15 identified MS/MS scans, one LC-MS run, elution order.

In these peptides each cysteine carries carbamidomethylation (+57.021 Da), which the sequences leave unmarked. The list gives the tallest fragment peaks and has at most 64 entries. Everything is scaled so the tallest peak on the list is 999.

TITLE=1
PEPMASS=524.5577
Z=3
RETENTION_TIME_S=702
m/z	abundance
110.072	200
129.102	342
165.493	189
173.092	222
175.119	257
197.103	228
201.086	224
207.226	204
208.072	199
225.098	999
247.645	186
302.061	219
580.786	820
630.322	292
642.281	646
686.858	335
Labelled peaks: y1+ at 175.119; y3++ at 247.645; b2+ at 225.098; a2+ at 197.103; imm(H) at 110.072
Peptide call: SHYDM(+15.99)SPEDYRR
Assignment confidence: 90%
Modifications: oxidation on M5 | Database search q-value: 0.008 | Source protein: ROS/MUCR transcriptional regulator (CCNA_01418, A0A0H3C7B0)

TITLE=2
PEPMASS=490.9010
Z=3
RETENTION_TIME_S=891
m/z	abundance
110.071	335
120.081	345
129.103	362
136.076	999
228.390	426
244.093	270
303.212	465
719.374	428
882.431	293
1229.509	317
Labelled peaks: y2+ at 303.212; y6+ at 719.374; y7+ at 882.431; int(DQ) at 244.093; imm(Y) at 136.076
Peptide call: VDQM(+15.99)VYSVDDKR
Assignment confidence: 90%
Modifications: oxidation on M4 | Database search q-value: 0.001 | Source protein: Methionine--tRNA ligase (metG, B8H5U4)

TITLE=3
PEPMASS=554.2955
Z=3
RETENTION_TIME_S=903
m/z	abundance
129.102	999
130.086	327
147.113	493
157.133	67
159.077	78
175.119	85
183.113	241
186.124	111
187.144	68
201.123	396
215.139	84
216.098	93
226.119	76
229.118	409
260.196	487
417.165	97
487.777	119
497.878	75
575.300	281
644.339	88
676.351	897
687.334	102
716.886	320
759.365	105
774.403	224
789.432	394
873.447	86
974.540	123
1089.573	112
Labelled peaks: y1+ at 147.113; y2+ at 260.196; y5+ at 575.300; y6+ at 676.351; y7+ at 789.432; y9+ at 974.540; y9++ at 487.777; y10+ at 1089.573; y13++ at 716.886; y14++ at 774.403; b2+ at 229.118; b6+ at 687.334; y1-H2O+ at 129.102; y1-NH3+ at 130.086; a2+ at 201.123; int(TG) at 159.077; int(GK) at 186.124; int(IT-CO) at 187.144; int(IT) at 215.139; int(TN) at 216.098
Peptide call: LDTNKDGKITGEELK
Assignment confidence: 99%
Modifications: none | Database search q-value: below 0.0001 | Source protein: EF hand domain protein (CCNA_02838, A0A0H3CBK9)

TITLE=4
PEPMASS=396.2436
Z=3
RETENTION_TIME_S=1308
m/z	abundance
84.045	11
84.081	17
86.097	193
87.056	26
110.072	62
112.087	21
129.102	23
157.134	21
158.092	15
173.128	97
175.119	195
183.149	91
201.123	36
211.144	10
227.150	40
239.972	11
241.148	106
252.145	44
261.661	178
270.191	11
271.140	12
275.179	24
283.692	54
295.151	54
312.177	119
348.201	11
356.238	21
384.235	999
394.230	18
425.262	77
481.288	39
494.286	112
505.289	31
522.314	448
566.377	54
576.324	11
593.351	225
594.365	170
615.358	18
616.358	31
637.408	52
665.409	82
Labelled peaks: y1+ at 175.119; y2+ at 312.177; y3+ at 425.262; y4+ at 522.314; y4++ at 261.661; y5+ at 593.351; b2+ at 270.191; b3+ at 384.235; b4+ at 481.288; b4++ at 241.148; b6+ at 665.409; y1-NH3+ at 158.092; y2-NH3+ at 295.151; y4-NH3+ at 505.289; y5-NH3+ at 576.324; a3+ at 356.238; int(PL-CO) at 183.149; int(PL) at 211.144; int(PIH) at 348.201; imm(L/I) at 86.097; imm(N) at 87.056; imm(H) at 110.072; imm(R-NH3) at 112.087
Peptide call: RINPLAPIHR
Assignment confidence: 99%
Modifications: none | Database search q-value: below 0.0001 | Source protein: Low-affinity zinc transport protein (CCNA_00323, A0A0H3C3B1)

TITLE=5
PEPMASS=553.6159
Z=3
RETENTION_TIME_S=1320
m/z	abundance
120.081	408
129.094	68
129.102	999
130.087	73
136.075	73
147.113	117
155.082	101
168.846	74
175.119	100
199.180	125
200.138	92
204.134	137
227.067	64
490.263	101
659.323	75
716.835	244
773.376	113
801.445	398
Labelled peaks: y1+ at 147.113; y2+ at 204.134; y5+ at 490.263; y12++ at 659.323; y13++ at 716.835; y14++ at 773.376; y1-H2O+ at 129.102; y1-NH3+ at 130.087; a2+ at 199.180
Peptide call: ILDQEIRDADSAQGK
Assignment confidence: 90%
Modifications: none | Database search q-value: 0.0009 | Source protein: PspA/IM30 family regulatory protein (CCNA_02447, A0A0H3CC43)

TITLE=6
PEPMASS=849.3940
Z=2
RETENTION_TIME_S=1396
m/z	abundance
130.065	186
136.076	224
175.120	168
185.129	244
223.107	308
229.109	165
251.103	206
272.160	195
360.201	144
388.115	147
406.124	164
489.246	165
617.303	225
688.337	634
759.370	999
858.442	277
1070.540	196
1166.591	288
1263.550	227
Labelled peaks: y1+ at 175.120; y3+ at 360.201; y4+ at 489.246; y5+ at 617.303; y6+ at 688.337; y7+ at 759.370; y8+ at 858.442; y11+ at 1263.550; b2+ at 185.129; b3+ at 272.160; int(SY-CO) at 223.107; int(SY) at 251.103; imm(Y) at 136.076
Peptide call: LASYEEM(+15.99)VAAQENAR
Assignment confidence: 99%
Modifications: oxidation on M7 | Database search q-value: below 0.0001 | Source protein: Energy-dependent translational throttle protein EttA (ettA, A0A0H3CA59)

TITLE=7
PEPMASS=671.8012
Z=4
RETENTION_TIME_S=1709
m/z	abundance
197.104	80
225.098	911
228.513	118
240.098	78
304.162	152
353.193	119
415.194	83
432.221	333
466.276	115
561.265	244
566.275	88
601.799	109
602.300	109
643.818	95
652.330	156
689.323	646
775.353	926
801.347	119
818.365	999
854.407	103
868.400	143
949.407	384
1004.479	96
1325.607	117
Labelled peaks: y2+ at 304.162; y3+ at 432.221; y4+ at 561.265; y5+ at 689.323; y6+ at 818.365; y7+ at 949.407; b2+ at 225.098; b3+ at 353.193; b4+ at 466.276; b11++ at 566.275; b12++ at 601.799; b15++ at 775.353; b16++ at 868.400; y3-NH3+ at 415.194; y6-NH3+ at 801.347; b13-NH3++ at 643.818; a2+ at 197.104; b12++ isotope at 602.300
Peptide call: SHKIGEVHDGAATMDWMEQEQER
Assignment confidence: 99%
Modifications: none | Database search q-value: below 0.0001 | Source protein: Elongation factor G (fusA, B8H414)

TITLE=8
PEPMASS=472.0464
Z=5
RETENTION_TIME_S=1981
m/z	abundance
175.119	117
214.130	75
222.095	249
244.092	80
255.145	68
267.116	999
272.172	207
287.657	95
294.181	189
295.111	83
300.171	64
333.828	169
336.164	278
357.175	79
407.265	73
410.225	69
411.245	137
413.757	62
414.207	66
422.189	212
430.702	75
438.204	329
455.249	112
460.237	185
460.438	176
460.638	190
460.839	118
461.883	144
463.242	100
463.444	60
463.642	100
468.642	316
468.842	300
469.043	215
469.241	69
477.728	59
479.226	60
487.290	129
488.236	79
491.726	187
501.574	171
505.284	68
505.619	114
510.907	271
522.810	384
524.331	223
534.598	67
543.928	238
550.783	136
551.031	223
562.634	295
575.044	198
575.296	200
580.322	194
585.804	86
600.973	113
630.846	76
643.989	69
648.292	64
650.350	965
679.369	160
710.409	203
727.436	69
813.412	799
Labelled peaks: y1+ at 175.119; y2+ at 272.172; y5+ at 727.436; y6++ at 413.757; y7++ at 487.290; y8++ at 522.810; y9++ at 580.322; y10++ at 630.846; y11++ at 679.369; y12+++ at 505.284; y14+++ at 562.634; y15+++ at 600.973; y16+++ at 643.989; b2+ at 214.130; b6++ at 336.164; b8++ at 422.189; b9+++ at 333.828; b12+++ at 438.204; b13+++ at 461.883; b14+++ at 510.907; b15+++ at 543.928; y2-NH3+ at 255.145; y3-NH3+ at 411.245; y4-NH3+ at 524.331; y5-NH3+ at 710.409; b4-NH3+ at 410.225; b9-NH3++ at 491.726; b12-NH3++ at 648.292; prec-NH3^5 at 468.642; int(WI) at 300.171; prec-NH3^5 isotope at 468.842; prec-NH3^5 2nd isotope at 469.043; prec-NH3^5 3rd isotope at 469.241; y12+++ isotope at 505.619
Peptide call: RGGREDGDRPTDAFVWIRPR
Assignment confidence: 99%
Modifications: none | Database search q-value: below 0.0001 | Source protein: Ribonuclease E (rne, A0A0H3CAR6)

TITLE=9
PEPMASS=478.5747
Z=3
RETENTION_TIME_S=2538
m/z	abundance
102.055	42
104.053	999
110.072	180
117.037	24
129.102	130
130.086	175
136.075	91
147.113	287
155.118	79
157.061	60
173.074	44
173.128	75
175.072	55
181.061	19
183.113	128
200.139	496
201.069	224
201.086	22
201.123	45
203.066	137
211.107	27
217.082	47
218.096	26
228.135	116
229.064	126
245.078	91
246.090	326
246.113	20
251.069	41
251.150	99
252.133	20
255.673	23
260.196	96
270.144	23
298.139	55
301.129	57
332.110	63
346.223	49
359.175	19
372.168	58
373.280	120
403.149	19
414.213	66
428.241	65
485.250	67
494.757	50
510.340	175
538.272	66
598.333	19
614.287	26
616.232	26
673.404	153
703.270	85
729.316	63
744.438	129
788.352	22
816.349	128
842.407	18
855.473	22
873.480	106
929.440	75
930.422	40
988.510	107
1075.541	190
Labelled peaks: y1+ at 147.113; y2+ at 260.196; y3+ at 373.280; y4+ at 510.340; y4++ at 255.673; y5+ at 673.404; y6+ at 744.438; y7+ at 873.480; y8+ at 988.510; y8++ at 494.757; y9+ at 1075.541; y9++ at 538.272; b2+ at 246.090; b3+ at 359.175; y1-H2O+ at 129.102; y1-NH3+ at 130.086; y7-H2O+ at 855.473; y7-H2O++ at 428.241; b2-NH3+ at 229.064; a2+ at 218.096; int(LS-CO) at 173.128; int(SD-CO) at 175.072; int(LS-H2O) at 183.113; int(NL-CO) at 200.139; int(EA) at 201.086; int(LS) at 201.123; int(SD) at 203.066; int(DE-CO) at 217.082; int(NL) at 228.135; int(DE) at 245.078; int(HL) at 251.150; int(YH) at 301.129; int(SDE) at 332.110; int(AYH) at 372.168; int(YHL) at 414.213; int(AYHL) at 485.250; imm(E) at 102.055; imm(M) at 104.053; imm(H) at 110.072; imm(Y) at 136.075
Peptide call: MNLSDEAYHLIK
Assignment confidence: 99%
Modifications: none | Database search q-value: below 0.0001 | Source protein: Transcription termination/antitermination protein NusG (nusG, A0A0H3CCY8)

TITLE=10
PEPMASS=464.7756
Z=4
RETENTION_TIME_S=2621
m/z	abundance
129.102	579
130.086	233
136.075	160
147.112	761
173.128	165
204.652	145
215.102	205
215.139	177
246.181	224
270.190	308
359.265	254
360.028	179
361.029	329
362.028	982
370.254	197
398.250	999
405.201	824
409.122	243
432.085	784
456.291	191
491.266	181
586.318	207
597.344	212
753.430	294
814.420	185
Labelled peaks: y1+ at 147.112; y2+ at 246.181; y3+ at 359.265; b2+ at 270.190; b3+ at 398.250; b7+ at 814.420; y1-H2O+ at 129.102; y1-NH3+ at 130.086; b9-H2O++ at 491.266; a3+ at 370.254
Peptide call: RLQMGLDKGLANSILVK
Assignment confidence: 90%
Modifications: none | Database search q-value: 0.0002 | Source protein: Enolase (eno, B8GW68)

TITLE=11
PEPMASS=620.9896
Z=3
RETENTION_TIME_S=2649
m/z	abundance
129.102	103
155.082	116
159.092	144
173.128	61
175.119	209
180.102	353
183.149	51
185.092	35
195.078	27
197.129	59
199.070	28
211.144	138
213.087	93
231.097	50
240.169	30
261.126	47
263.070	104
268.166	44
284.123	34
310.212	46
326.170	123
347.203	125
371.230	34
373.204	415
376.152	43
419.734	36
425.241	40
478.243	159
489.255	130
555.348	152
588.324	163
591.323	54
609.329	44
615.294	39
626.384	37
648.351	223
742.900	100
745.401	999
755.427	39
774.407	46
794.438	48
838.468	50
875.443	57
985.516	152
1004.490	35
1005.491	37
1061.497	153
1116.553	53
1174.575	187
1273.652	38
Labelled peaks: y1+ at 175.119; y3+ at 347.203; y4+ at 478.243; y5+ at 591.323; y6+ at 648.351; y7+ at 745.401; y7++ at 373.204; y9+ at 1005.491; b3+ at 371.230; b5+ at 555.348; b6+ at 626.384; b7+ at 755.427; b9+ at 985.516; b10+ at 1116.553; b4-NH3+ at 425.241; b8-H2O+ at 838.468; b8-H2O++ at 419.734; int(PG) at 155.082; int(ET-H2O) at 213.087; int(ET) at 231.097; int(PGL) at 268.166
Peptide call: KEIAIAETEMPGLMATR
Assignment confidence: 99%
Modifications: none | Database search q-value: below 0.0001 | Source protein: Adenosylhomocysteinase (ahcY, Q9ABH0)
Probable co-eluting peptide: IM(+15.99)DPLVIGEEHYTVAR (3+, m/z 620.32): b2+ at 261.126; b3+ at 376.152; y5+ at 609.329; y9+ at 1061.497; y10+ at 1174.575; y11+ at 1273.652

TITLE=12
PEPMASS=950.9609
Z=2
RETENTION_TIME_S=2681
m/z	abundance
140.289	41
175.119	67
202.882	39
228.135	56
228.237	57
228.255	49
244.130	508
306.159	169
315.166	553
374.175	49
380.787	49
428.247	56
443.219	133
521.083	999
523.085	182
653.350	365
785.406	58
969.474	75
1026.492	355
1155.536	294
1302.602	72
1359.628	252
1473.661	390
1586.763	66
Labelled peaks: y1+ at 175.119; y2+ at 306.159; y3+ at 443.219; y5+ at 653.350; y8+ at 969.474; y9+ at 1026.492; y10+ at 1155.536; y11+ at 1302.602; y12+ at 1359.628; y13+ at 1473.661; y14+ at 1586.763; b3+ at 244.130; b4+ at 315.166; b5+ at 428.247; int(IN) at 228.135
Peptide call: SGVAINGFEGGQMPLHMR
Assignment confidence: 99%
Modifications: none | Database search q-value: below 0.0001 | Source protein: Large ribosomal subunit protein uL15 (rplO, B8H4F3)

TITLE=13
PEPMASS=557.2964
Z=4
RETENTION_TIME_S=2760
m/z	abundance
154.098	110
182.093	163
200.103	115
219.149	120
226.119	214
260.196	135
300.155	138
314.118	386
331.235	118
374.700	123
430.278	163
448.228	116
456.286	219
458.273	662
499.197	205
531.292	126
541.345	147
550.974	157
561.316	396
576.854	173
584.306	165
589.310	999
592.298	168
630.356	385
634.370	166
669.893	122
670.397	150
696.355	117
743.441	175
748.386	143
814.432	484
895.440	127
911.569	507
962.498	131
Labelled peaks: y5+ at 592.298; y7+ at 748.386; y7++ at 374.700; y8+ at 895.440; y8++ at 448.228; b4+ at 458.273; b5+ at 589.310; b7+ at 814.432; a4+ at 430.278; a5+ at 561.316
Peptide call: RSTIMPQFVGLTFGVHNGHK
Assignment confidence: 90%
Modifications: none | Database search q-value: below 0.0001 | Source protein: Small ribosomal subunit protein uS19 (rpsS, B8H4D8)

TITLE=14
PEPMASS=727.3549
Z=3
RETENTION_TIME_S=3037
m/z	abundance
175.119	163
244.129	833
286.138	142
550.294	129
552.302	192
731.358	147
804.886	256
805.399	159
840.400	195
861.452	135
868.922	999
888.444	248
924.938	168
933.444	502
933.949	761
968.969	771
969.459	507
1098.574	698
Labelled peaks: y1+ at 175.119; y9++ at 552.302; y12++ at 731.358; y13++ at 804.886; y15++ at 868.922; y16++ at 933.444; y17++ at 968.969; b3+ at 244.129; y16-NH3++ at 924.938; y16++ isotope at 933.949
Peptide call: SGVAEGAFENDLEAMTQVRR
Assignment confidence: 90%
Modifications: none | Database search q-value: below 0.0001 | Source protein: Propionyl-CoA carboxylase beta chain (CCNA_02054, A0A0H3CB02)

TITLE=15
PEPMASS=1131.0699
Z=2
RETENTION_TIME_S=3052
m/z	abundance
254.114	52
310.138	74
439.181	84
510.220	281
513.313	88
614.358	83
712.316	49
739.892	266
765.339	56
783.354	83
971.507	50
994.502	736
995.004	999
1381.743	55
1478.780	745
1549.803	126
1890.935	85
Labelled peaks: y4+ at 513.313; y5+ at 614.358; y8+ at 971.507; y12+ at 1381.743; y13+ at 1478.780; y13++ at 739.892; y14+ at 1549.803; y17+ at 1890.935; y18++ at 994.502; b7+ at 712.316; b8+ at 783.354; b8-H2O+ at 765.339; int(PPD) at 310.138; int(PPDE) at 439.181; int(PPDEA) at 510.220; y18++ isotope at 995.004
Peptide call: TTAPPDEAPPEALLDETPIQR
Assignment confidence: 90%
Modifications: none | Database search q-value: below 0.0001 | Source protein: Uncharacterized protein (CCNA_00427, A0A0H3C5D8)

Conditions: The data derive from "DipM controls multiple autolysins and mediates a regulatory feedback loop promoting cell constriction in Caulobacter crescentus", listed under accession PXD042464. organism=Caulobacter vibrioides. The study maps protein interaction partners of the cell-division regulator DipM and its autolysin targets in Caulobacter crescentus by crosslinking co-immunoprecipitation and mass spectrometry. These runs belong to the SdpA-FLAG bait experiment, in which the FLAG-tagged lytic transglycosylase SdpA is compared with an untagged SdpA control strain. Experimental condition: strain: NA1000 derivative; material: cells; extract: anti-FLAG co-immunoprecipitation after formaldehyde crosslinking. Proteins were proteolysed with trypsin. Acquired on Q Exactive Plus with HCD.